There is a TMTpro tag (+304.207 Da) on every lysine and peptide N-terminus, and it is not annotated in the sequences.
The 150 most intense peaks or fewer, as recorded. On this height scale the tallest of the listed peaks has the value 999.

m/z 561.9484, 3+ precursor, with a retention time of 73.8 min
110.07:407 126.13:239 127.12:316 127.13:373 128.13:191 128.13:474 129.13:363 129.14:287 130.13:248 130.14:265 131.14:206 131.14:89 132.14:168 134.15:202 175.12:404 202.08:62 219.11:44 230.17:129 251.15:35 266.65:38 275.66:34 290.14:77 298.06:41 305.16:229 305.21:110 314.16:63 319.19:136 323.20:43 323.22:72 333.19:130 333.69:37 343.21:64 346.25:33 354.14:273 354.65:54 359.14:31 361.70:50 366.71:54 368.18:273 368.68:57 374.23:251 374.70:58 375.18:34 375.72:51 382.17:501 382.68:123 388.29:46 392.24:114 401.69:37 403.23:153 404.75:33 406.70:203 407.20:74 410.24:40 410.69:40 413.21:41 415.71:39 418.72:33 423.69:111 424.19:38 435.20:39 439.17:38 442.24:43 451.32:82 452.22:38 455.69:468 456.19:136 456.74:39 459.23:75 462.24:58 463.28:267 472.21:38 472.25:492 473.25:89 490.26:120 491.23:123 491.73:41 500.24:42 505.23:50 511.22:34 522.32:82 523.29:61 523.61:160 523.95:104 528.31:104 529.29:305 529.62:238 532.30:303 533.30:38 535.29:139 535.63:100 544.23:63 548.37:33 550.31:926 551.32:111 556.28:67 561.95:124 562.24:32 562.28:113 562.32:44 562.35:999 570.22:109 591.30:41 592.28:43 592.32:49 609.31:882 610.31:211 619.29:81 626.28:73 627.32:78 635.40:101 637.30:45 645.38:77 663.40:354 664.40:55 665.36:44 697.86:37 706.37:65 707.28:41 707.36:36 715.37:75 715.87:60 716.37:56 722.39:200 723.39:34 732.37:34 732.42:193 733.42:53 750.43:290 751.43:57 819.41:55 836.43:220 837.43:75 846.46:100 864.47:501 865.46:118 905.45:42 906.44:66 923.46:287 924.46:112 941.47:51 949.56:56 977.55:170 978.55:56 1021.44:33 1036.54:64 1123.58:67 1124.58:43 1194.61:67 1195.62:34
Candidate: SASLSNLHS[Phospho]LDR 99%
Bond coverage: 11 of 11
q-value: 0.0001
Measured neutral mass: 1682.823 Da
Residues whose order the peaks leave open: none
Fragment assignments:
  550.31 b3
  609.31 y5-H3PO4
  864.47 b6
  472.25 y4-H3PO4
  128.13 reporter ion
  110.07 imm H
  175.12 y1
  127.13 reporter ion
  129.13 reporter ion
  663.40 b4
  127.12 reporter ion
  529.29 parent-H3PO4^3
  532.30 b3-H2O
  750.43 b5
  129.14 reporter ion
  923.46 y8-H3PO4
  354.14 y5^2
  463.28 b2
  130.14 reporter ion
  130.13 reporter ion
  126.13 reporter ion
  529.62 parent-H3PO4^3 isotope
  305.16 y5-H3PO4^2
  836.43 y7-H3PO4
  610.31 y5-H3PO4 isotope
  131.14 reporter ion
  134.15 reporter ion
  722.39 y6-H3PO4
  732.42 b5-H2O
  128.13 reporter ion
  977.55 b7
  132.14 reporter ion
  403.23 y3
  561.95 parent^3
  865.46 b6 isotope
  392.24 b1
  562.28 parent^3 isotope
  924.46 y8-H3PO4 isotope
  551.32 b3 isotope
  305.21 whole tag
  570.22 y4
  635.40 a4
  846.46 b6-H2O
  473.25 y4-H3PO4 isotope
  131.14 reporter ion
  522.32 a3
  645.38 b4-H2O
  290.14 y2
  837.43 y7-H3PO4 isotope
  556.28 parent-NH3^3
  1123.58 y10-H3PO4
  1194.61 y11-H3PO4
  706.37 b11-H3PO4^2
  1036.54 y9-H3PO4
  202.08 int SN
  462.24 y8-H3PO4^2
  751.43 b5 isotope
  949.56 a7
  978.55 b7 isotope
  664.40 b4 isotope
  354.65 y5^2 isotope
  733.42 b5-H2O isotope
  361.70 y6-H3PO4^2
  592.32 b9-H3PO4^2
  1124.58 y10-H3PO4 isotope
  707.28 y5
  410.69 y6^2
  452.22 int SNLH
  533.30 b3-H2O isotope
  251.15 int LH
  511.22 y8^2
  1195.62 y11-H3PO4 isotope
  723.39 y6-H3PO4 isotope
  418.72 y7-H3PO4^2
  1021.44 y8

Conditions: Conditions of this sample: fraction: 7. The peptides come from proteins digested with trypsin. Fragmentation = HCD.